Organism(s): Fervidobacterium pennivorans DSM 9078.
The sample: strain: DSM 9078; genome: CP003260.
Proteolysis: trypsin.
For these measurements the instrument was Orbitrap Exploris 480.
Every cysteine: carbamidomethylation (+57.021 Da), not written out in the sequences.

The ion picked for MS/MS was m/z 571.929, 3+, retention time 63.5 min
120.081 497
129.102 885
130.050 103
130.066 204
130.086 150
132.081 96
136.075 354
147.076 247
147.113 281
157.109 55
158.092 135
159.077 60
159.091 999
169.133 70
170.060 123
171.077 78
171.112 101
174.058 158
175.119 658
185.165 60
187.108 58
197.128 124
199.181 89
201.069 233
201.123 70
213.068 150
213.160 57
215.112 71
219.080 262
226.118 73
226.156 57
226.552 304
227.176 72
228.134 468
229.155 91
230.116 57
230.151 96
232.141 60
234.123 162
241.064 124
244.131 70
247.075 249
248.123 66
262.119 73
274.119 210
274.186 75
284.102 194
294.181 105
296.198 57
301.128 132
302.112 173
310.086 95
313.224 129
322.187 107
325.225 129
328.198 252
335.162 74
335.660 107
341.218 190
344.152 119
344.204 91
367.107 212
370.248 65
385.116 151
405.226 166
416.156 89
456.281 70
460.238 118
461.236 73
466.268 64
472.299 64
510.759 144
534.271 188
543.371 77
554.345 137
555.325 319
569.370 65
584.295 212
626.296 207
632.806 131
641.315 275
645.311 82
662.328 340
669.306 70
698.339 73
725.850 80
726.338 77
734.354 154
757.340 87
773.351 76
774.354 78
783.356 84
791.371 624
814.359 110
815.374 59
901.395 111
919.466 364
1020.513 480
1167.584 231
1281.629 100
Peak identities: 175.119 [y1 +R], 274.186 [y2 +V], 405.226 [y3 +M], 534.271 [y4 +E], 662.328 [y5 +Q], 791.371 [y6 +E], 919.466 [y7 +K], 460.238 [y7^2], 1020.513 [y8 +T], 510.759 [y8^2], 1167.584 [y9 +F], 584.295 [y9^2], 1281.629 [y10 +N], 641.315 [y10^2], 734.354 [y11^2 +W], 247.075 [b2 +MD], 157.109 [y1-H2O], 158.092 [y1-NH3], 773.351 [y6-H2O], 632.806 [y10-NH3^2], 725.850 [y11-NH3^2], 783.356 [y12-NH3^2], 219.080 [a2], 230.151 [TK internal], 234.123 [NF-CO internal], 262.119 [NF internal], 274.119 [DW-CO internal], 301.128 [WN internal], 302.112 [DW internal], 416.156 [DWN internal], 120.081 [Imm-F], 159.091 [Imm-W]
Sequences that fit: {"MDWNFTKEQEMVR": 0.99}
Explained intensity: 45%; Backbone bonds with an ion: 11 of 12; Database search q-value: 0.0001; Taxon: Fervidobacterium pennivorans; Neutral mass: 1712.765 Da